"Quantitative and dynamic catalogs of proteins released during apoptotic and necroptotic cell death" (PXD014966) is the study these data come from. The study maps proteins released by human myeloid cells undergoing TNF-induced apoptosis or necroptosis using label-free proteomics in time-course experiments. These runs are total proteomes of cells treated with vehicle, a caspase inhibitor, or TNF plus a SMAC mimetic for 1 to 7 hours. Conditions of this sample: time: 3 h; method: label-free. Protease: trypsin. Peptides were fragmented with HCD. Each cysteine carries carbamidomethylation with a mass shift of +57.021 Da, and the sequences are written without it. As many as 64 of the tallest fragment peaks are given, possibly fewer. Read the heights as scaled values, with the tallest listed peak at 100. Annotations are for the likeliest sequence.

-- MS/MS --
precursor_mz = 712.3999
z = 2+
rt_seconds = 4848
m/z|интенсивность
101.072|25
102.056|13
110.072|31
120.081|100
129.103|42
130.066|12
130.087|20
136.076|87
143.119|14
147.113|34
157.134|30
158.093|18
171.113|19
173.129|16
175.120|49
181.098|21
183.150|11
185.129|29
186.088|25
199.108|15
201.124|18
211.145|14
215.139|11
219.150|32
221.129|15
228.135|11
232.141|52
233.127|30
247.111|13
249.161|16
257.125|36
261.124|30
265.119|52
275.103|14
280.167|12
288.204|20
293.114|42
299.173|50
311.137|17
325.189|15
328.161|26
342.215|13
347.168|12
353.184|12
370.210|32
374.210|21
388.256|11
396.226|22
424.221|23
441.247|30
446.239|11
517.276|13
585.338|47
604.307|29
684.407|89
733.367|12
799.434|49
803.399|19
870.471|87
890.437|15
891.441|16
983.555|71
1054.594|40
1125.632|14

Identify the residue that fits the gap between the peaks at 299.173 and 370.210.
Difference 71.037, in line with alanine (A) (residue mass 71.037).

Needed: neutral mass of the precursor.
Result 1422.785 Da; calc: (m/z − 1.00728) × 2.

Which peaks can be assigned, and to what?
175.120,y1 +R
585.338,y5
684.407,y6 +V
799.434,y7 +D
870.471,y8 +A
983.555,y9 +L
1054.594,y10 +A
1125.632,y11 +A
185.129,b2 +AL
299.173,b3 +N
370.210,b4 +A
441.247,b5 +A
158.093,y1-NH3
342.215,y3-NH3
353.184,b4-NH3
424.221,b5-NH3
157.134,a2
257.125,NAA internal
102.056,imm. E

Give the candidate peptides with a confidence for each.
ALNAALADVPELAR
Reliability: firm, 99%
Not ruled out: none found

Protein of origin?
1,4-alpha-glucan-branching enzyme (GBE1, Q04446), residues 17 to 30.

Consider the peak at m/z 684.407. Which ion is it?
m/z 684.407, ion y6, the last 6 residues (VPELAR), charge 1+.

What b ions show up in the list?
b2, b3, b4 and b5.